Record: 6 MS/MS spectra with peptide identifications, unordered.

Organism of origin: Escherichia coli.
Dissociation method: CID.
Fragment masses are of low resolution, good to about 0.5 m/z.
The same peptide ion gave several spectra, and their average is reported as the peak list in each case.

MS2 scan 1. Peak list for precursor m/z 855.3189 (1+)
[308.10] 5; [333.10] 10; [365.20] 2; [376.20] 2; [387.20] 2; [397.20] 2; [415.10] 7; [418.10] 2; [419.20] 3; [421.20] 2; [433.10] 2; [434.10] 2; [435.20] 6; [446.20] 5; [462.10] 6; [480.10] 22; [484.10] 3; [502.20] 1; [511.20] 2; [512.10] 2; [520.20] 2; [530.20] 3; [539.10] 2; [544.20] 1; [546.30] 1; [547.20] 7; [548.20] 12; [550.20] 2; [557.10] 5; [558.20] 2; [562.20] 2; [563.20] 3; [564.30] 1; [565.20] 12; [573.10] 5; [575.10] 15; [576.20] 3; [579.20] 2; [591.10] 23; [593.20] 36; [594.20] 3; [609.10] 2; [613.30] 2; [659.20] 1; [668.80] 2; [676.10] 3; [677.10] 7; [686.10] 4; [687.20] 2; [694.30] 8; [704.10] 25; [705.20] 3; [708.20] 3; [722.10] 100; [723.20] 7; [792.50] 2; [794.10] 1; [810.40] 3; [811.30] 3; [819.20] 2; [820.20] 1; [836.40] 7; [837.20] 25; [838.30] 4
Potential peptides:
1) FC(cam)GDLED (prob. 0.99)
Calculated monoisotopic mass: 854.3116 Da
Share of listed intensity explained: 61%
Identified fragments: 480.10 -> b4 | 548.20 -> y5 | 565.20 -> a5 | 575.10 -> b5-H2O | 576.20 -> b5-H2O iso1 | 593.20 -> b5 | 594.20 -> b5 iso1 | 694.30 -> a6 | 704.10 -> b6-H2O | 705.20 -> b6-H2O iso1 | 722.10 -> b6 | 723.20 -> b6 iso1 | 837.20 -> parent-H2O

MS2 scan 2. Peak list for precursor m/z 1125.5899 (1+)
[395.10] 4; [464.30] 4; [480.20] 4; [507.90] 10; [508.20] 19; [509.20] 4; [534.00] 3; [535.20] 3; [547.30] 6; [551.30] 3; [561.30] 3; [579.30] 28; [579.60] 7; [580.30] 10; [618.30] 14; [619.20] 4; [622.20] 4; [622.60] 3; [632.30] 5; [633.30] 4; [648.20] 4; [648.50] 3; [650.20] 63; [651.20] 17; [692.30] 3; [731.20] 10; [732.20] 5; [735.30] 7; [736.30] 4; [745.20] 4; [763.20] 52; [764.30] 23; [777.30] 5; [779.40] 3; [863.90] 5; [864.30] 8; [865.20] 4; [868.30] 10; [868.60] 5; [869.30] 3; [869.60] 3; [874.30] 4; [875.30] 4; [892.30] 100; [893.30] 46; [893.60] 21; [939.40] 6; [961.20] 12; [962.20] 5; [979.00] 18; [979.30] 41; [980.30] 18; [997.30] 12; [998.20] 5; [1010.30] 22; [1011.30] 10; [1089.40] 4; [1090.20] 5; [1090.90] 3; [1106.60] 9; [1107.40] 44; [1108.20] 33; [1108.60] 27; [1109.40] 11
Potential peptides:
1) DAAHLAALESK (prob. 0.99)
Calculated monoisotopic mass: 1124.5826 Da
Share of listed intensity explained: 65%
Identified fragments: 508.20 -> b5 | 509.20 -> b5 iso1 | 579.30 -> b6 | 618.30 -> y6 | 619.20 -> y6 iso1 | 650.20 -> b7 | 651.20 -> b7 iso1 | 731.20 -> y7 | 732.20 -> y7 iso1 | 763.20 -> b8 | 764.30 -> b8 iso1 | 868.30 -> y8 | 892.30 -> b9 | 893.30 -> b9 iso1 | 961.20 -> b10-H2O | 962.20 -> b10-H2O iso1 | 979.30 -> b10 | 980.30 -> b10 iso1 | 1010.30 -> y10 | 1011.30 -> y10 iso1 | 1107.40 -> parent-H2O

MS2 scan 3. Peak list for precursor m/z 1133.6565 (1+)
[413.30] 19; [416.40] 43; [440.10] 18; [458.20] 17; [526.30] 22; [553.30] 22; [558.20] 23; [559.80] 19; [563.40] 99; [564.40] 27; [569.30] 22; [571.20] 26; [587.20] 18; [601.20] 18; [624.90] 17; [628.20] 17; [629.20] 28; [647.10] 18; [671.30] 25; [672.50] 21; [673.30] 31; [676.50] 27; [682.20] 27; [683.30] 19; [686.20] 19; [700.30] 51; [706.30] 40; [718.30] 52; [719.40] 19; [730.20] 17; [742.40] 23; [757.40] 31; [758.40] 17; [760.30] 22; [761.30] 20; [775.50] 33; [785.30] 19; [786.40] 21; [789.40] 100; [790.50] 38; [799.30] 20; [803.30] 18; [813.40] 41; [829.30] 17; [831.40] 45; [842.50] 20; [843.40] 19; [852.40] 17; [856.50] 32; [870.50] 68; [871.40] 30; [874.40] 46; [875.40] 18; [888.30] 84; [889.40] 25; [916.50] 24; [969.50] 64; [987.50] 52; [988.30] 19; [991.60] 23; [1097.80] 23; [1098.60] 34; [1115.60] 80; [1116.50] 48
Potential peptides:
1) AASDLIFLGVK (prob. 0.99)
Calculated monoisotopic mass: 1132.6492 Da
Share of listed intensity explained: 52%
Identified fragments: 416.40 -> y4 | 440.10 -> b5-H2O | 458.20 -> b5 | 553.30 -> b6-H2O | 563.40 -> y5 | 564.40 -> y5 iso1 | 571.20 -> b6 | 676.50 -> y6 | 700.30 -> b7-H2O | 718.30 -> b7 | 719.40 -> b7 iso1 | 789.40 -> y7 | 790.50 -> y7 iso1 | 813.40 -> b8-H2O | 831.40 -> b8 | 870.50 -> b9-H2O | 871.40 -> b9-H2O iso1 | 888.30 -> b9 | 889.40 -> b9 iso1 | 969.50 -> b10-H2O | 987.50 -> b10 | 991.60 -> y9 | 1115.60 -> parent-H2O

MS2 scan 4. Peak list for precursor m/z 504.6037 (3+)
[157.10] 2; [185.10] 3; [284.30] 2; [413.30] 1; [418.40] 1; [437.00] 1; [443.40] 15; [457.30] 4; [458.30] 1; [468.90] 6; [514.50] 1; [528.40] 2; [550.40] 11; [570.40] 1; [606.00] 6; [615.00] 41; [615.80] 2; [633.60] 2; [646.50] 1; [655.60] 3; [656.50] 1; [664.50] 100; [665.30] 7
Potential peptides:
1) ALVEYTHQLGQPR (prob. 0.99)
Calculated monoisotopic mass: 1510.7892 Da
Share of listed intensity explained: 89%
Identified fragments: 185.10 -> b2 | 413.30 -> b4 | 443.40 -> y11 3+ | 457.30 -> y4 | 458.30 -> y4 iso1 | 468.90 -> y8 2+ | 550.40 -> y9 2+ | 570.40 -> y5 | 606.00 -> y10-H2O 2+ | 615.00 -> y10 2+ | 655.60 -> y11-H2O 2+ | 664.50 -> y11 2+

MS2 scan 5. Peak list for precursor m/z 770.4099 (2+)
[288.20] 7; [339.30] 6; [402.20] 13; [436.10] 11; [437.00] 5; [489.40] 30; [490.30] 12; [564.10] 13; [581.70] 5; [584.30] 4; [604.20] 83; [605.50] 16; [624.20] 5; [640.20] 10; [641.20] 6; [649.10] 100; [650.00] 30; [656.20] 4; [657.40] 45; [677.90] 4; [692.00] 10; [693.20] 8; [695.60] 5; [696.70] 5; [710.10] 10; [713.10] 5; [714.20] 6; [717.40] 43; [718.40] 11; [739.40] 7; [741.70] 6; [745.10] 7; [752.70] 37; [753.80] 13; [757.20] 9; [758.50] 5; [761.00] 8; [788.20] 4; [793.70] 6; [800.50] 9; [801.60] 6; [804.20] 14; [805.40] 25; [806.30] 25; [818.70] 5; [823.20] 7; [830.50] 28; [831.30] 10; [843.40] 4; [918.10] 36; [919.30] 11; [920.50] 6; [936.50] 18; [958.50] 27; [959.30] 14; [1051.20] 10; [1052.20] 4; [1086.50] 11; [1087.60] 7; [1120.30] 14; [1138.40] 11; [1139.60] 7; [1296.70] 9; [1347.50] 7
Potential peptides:
1) ENPLQQLLDSNLR (prob. 0.99)
Calculated monoisotopic mass: 1538.8053 Da
Share of listed intensity explained: 51%
Identified fragments: 288.20 -> y2 | 402.20 -> y3 | 436.10 -> b4-H2O | 489.40 -> y4 | 490.30 -> y4 iso1 | 564.10 -> b5-H2O | 604.20 -> y5 | 649.10 -> y11 2+ | 710.10 -> b6 | 717.40 -> y6 | 718.40 -> y6 iso1 | 805.40 -> b7-H2O | 830.50 -> y7 | 936.50 -> b8 | 958.50 -> y8 | 1086.50 -> y9 | 1087.60 -> y9 iso1 | 1138.40 -> b10 | 1139.60 -> b10 iso1 | 1296.70 -> y11

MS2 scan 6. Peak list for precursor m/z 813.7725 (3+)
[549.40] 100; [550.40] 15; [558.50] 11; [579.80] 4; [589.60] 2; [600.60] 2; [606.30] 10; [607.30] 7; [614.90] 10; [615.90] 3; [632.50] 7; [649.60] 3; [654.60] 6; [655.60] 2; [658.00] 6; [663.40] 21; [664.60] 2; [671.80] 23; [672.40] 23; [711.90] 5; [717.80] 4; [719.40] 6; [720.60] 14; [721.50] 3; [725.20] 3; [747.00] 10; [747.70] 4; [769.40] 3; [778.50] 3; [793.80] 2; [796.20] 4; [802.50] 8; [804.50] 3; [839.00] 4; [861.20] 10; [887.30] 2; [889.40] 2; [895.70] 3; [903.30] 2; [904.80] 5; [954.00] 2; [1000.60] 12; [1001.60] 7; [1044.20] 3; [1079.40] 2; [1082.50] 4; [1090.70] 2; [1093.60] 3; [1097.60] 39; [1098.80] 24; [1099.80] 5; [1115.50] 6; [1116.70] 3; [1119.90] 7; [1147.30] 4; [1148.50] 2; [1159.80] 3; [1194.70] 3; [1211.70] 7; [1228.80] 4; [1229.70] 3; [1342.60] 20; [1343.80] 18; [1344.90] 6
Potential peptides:
1) ALANFYHLGQLNPPALSGSDILK (prob. 0.90)
Calculated monoisotopic mass: 2438.2958 Da
Share of listed intensity explained: 53%
Identified fragments: 549.40 -> y11 2+ | 558.50 -> b10 2+ | 614.90 -> b11 2+ | 632.50 -> y6 | 671.80 -> b12 2+ | 719.40 -> y7 | 720.60 -> b13 2+ | 804.50 -> b15 2+ | 861.20 -> b16 2+ | 1000.60 -> y10 | 1001.60 -> y10 iso1 | 1090.70 -> b21 2+ | 1097.60 -> y11 | 1115.50 -> b10 | 1116.70 -> b10 iso1 | 1147.30 -> b22 2+ | 1211.70 -> y12 | 1228.80 -> b11 | 1229.70 -> b11 iso1 | 1342.60 -> b12